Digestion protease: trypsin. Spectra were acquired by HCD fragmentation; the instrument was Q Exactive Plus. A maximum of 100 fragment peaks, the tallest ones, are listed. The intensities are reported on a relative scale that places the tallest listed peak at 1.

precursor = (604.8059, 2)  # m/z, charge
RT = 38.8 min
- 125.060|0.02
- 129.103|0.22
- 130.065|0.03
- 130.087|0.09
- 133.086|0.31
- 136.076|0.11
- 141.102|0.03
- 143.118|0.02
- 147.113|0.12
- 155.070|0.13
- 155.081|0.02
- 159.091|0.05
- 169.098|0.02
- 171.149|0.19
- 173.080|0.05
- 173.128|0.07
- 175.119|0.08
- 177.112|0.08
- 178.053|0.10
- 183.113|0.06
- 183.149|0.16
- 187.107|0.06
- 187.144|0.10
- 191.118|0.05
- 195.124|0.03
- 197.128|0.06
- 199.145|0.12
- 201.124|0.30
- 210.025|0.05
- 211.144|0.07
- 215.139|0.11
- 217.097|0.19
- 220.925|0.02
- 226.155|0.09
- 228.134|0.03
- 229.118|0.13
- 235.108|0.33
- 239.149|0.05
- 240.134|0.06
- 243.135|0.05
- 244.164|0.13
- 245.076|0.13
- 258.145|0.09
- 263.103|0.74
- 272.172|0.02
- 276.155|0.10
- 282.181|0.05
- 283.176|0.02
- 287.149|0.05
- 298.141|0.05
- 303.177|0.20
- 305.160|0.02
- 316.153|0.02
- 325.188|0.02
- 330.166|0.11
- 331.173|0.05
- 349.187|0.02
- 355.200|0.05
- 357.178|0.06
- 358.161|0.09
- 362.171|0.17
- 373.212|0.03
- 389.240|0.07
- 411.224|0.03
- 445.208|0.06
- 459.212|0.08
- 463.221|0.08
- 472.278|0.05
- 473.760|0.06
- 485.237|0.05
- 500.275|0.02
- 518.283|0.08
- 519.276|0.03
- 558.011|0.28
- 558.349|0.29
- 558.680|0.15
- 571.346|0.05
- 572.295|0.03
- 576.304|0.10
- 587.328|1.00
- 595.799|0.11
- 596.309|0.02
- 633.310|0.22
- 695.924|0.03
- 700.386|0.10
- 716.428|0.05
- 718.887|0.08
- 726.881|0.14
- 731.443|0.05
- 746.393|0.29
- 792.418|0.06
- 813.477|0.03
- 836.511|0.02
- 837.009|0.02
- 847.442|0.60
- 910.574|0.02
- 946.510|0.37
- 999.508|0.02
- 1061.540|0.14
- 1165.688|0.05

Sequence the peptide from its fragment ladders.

Precursor m/z = 604.8059, charge = 2+, neutral mass = 1207.597 Da.

Starting from water plus a proton (19.018), the y series reads from the C-terminus:
y1 147.113: +128.095 = K
y2 276.155: +129.042 = E
y3 389.240: +113.085 = L/I
y4 518.283: +129.043 = E
y5 633.310: +115.027 = D
y6 746.393: +113.083 = L/I
y7 847.442: +101.049 = T
y8 946.510: +99.068 = V
y9 1061.540: +115.030 = D
The last y ion falls 147.06 short of MH+, which corresponds to F

b ladder (N-terminus first), start = proton (1.007):
b2 263.103: +262.096 = maybe D + F, or M + M; order not shown
b3 362.171: +99.068 = V
b4 463.221: +101.050 = T
b5 576.304: +113.083 = L/I

With a calculated mass of 1207.597 Da, FDVTLDEIEK is the matched peptide. The steps do not tell L from I, so the letters chosen there are not shown by the ladders.

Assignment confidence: 0.99
Peak annotations: y1 = 147.113; y2 = 276.155; y3 = 389.240; y4 = 518.283; y5 = 633.310; y6 = 746.393; y7 = 847.442; y8 = 946.510; y8++ = 473.760; y9 = 1061.540; b2 = 263.103; b3 = 362.171; b4 = 463.221; b5 = 576.304; y1-H2O = 129.103; y1-NH3 = 130.087; y2-H2O = 258.145; y4-H2O = 500.275; b4-H2O = 445.208; a2 = 235.108; p-H2O++ = 595.799; internal DVT-H2O = 298.141; internal DVT = 316.153; internal TLD = 330.166; internal LDE = 358.161; internal TLDE = 459.212